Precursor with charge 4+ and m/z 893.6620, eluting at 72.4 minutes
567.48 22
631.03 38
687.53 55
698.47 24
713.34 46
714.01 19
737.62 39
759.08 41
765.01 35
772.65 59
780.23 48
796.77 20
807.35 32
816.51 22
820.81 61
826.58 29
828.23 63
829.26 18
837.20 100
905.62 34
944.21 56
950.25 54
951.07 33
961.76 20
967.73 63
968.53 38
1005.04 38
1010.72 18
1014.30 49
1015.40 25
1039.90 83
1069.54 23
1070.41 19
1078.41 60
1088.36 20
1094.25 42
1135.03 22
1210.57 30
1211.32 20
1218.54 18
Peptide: EYYSEADASHC(triox)IQQILEAVLHC(cam)HQMGVVHR (0.75)
What each peak is: y5 at 567.48 | y10^2 at 631.03 | y11^2 at 687.53 | y6 at 698.47 | y20^3 at 807.35 | y7 at 826.58 | y14^2 or b14^2 at 837.20 | y23^3 at 905.62 | y16^2 at 950.25 | y25^3 at 967.73 | y26^3 at 1010.72 | y17^2 at 1014.30 | y18-NH3^2 or y18-H2O^2 at 1069.54 | y18^2 at 1078.41 | y19^2 at 1135.03 | y20^2 at 1210.57

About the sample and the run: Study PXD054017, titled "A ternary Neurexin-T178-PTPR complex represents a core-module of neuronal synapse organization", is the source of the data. Organisms in this study: Mus musculus and Rattus norvegicus. Sample conditions: material: brain membrane fraction; treatment: control IgG affinity purification; method: Orbitrap Elite, CID top10. Enzymatic digestion was performed using trypsin. For these spectra the fragmentation method was CID. Fragment masses are of low resolution, good to about 0.5 m/z.